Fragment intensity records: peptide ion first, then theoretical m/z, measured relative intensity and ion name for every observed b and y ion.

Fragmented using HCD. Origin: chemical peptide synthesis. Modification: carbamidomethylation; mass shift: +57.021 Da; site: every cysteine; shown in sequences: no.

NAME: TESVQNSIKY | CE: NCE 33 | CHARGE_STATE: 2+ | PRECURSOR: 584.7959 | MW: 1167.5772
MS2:
(182.081, 609) y1
(231.098, 879) b2
(310.176, 539) y2
(318.130, 230) b3
(423.260, 70) y3
(510.292, 110) y4
(545.257, 50) b5
(624.335, 220) y5
(752.394, 300) y6
(851.462, 170) y7
(938.494, 999) y8
(1067.537, 70) y9

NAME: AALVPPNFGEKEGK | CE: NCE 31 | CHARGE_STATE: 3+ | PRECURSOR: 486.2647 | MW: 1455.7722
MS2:
(143.081, 60) b2
(147.113, 10) y1
(204.134, 50) y2
(256.166, 190) b3
(333.177, 20) y3
(355.234, 20) b4
(454.727, 10) y8^2+
(503.254, 160) y9^2+
(551.780, 999) y10^2+
(601.314, 20) y11^2+
(647.336, 40) y6
(794.404, 30) y7
(908.447, 40) y8
(1005.500, 110) y9
(1102.553, 30) y10

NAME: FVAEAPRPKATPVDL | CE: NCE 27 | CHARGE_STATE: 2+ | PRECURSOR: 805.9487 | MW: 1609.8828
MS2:
(247.144, 579) b2
(318.181, 300) b3
(346.197, 30) y3
(443.250, 869) y4
(447.224, 210) b4
(518.261, 140) b5
(544.298, 170) y5
(547.322, 60) y10^2+
(582.840, 210) y11^2+
(584.827, 70) b11^2+
(615.335, 20) y6
(633.354, 50) b12^2+
(647.362, 90) y12^2+
(682.888, 699) b13^2+
(732.414, 120) y14^2+
(740.401, 999) b14^2+
(743.430, 10) y7
(771.415, 130) b7
(840.483, 80) y8
(996.584, 110) y9
(1067.600, 160) b10
(1093.636, 390) y10
(1164.674, 160) y11
(1168.647, 639) b11
(1293.716, 100) y12
(1364.769, 340) b13
(1463.822, 10) y14

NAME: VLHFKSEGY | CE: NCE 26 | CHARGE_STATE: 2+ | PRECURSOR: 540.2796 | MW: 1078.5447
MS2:
(182.081, 40) y1
(213.160, 50) b2
(239.103, 50) y2
(350.219, 140) b3
(421.232, 20) b7^2+
(434.203, 999) y7^2+
(449.743, 30) b8^2+
(490.745, 180) y8^2+
(497.287, 20) b4
(583.272, 50) y5
(730.341, 200) y6
(841.457, 20) b7
(867.400, 220) y7
(898.478, 20) b8
(980.484, 10) y8

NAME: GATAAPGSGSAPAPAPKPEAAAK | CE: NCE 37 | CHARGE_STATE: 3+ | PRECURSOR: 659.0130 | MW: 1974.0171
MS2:
(129.066, 125) b2
(145.097, 125) y3^2+
(147.113, 175) y1
(218.150, 187) y2
(230.114, 562) b3
(289.187, 137) y3
(301.151, 524) b4
(360.224, 225) y4
(372.188, 287) b5
(406.237, 162) y8^2+
(441.756, 37) y9^2+
(469.241, 12) b6
(489.267, 37) y5
(490.282, 387) y10^2+
(525.801, 62) y11^2+
(526.262, 75) b7
(574.327, 312) y12^2+
(586.320, 999) y6
(609.846, 100) y13^2+
(653.362, 25) y14^2+
(681.872, 62) y15^2+
(714.414, 62) y7
(725.388, 100) y16^2+
(753.899, 137) y17^2+
(757.348, 25) b10
(802.426, 400) y18^2+
(811.467, 724) y8
(837.944, 25) y19^2+
(882.504, 112) y9
(979.557, 849) y10
(1050.594, 150) y11
(1147.647, 961) y12
(1218.684, 112) y13
(1305.716, 37) y14
(1362.738, 37) y15
(1506.791, 25) y17

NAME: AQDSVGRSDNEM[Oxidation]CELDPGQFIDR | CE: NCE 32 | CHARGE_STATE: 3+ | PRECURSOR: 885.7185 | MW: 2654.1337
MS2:
(175.119, 130) y1
(200.103, 130) b2
(290.146, 40) y2
(315.130, 60) b3
(402.162, 20) b4
(403.230, 40) y3
(416.719, 100) y7^2+
(474.233, 10) y8^2+
(550.298, 80) y4
(580.252, 20) b11^2+
(653.770, 30) b12^2+
(678.357, 30) y5
(714.353, 30) b7
(733.785, 10) b13^2+
(735.378, 80) y6
(832.431, 999) y7
(916.412, 50) b9
(947.458, 130) y8
(1030.455, 40) b10
(1060.542, 80) y9
(1077.963, 20) y18^2+
(1159.497, 70) b11
(1171.013, 10) y20^2+
(1189.585, 30) y10
(1228.526, 30) y21^2+
(1306.533, 40) b12
(1349.615, 30) y11

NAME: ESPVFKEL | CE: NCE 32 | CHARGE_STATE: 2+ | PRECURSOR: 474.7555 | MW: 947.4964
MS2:
(132.102, 120) y1
(217.082, 90) b2
(261.145, 20) y2
(366.718, 999) y6^2+
(389.239, 310) y3
(410.234, 30) y7^2+
(536.308, 500) y4
(635.376, 220) y5
(688.366, 10) b6
(732.429, 230) y6

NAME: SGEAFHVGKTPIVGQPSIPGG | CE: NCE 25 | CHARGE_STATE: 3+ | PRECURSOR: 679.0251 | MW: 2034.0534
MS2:
(230.114, 999) y3
(343.198, 10) y4
(629.268, 20) b6
(662.356, 10) b13^2+
(728.336, 30) b7
(754.896, 120) b15^2+
(803.423, 10) b16^2+
(811.431, 20) y9
(846.939, 90) b17^2+
(881.486, 20) y18^2+
(903.481, 300) b18^2+
(1508.786, 10) b15